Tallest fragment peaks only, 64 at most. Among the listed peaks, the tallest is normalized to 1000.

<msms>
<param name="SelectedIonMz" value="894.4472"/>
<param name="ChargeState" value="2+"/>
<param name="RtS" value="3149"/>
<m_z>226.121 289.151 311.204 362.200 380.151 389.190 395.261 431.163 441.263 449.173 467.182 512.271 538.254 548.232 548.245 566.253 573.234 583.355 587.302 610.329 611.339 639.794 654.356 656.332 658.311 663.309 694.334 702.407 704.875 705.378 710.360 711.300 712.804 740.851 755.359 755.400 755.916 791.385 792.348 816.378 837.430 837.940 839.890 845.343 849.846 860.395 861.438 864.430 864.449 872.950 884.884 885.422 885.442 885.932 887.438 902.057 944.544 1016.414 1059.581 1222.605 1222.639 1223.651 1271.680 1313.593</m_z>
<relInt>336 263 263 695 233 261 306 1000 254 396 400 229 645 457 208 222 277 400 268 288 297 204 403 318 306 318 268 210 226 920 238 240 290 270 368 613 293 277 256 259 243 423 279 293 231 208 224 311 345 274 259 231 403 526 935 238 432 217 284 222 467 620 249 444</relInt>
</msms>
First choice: N[+0.9840]YTSVYDKNNLLTNK
Estimated probability: 98%
Modifications: deamidation on N1
Formula: C78H122N20O28
Monoisotopic mass: 1786.8737 Da
Backbone bonds with an ion: 9 of 14
Protein's organism: Homo sapiens
Precursor neutral mass: 1786.880 Da
Assignments: {"y_3": 362.20, "a_5": 538.25, "y_10 M+1": 1223.65, "y_13 2+": 755.40, "p-NH3 2+": 885.93, "y_10": 1222.64, "b_5-H2O": 548.23, "b_11": 1313.59, "y_8": 944.54, "p-H2O 2+": 885.44, "b_4": 467.18, "b_4-H2O": 449.17, "b_13-H2O 2+": 755.36, "y_9": 1059.58, "b_6-H2O": 711.30, "b_3": 380.15, "y_12 2+": 704.88, "b_5": 566.25, "y_6": 702.41}

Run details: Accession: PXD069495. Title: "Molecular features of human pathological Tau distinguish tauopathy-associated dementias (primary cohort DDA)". Derived from Homo sapiens. Experimental condition: material: cerebral cortex; clinical group: chronic traumatic encephalopathy; extract: sarkosyl-insoluble fraction. Proteins were cut into peptides with trypsin. Note that the instrument was timsTOF Pro.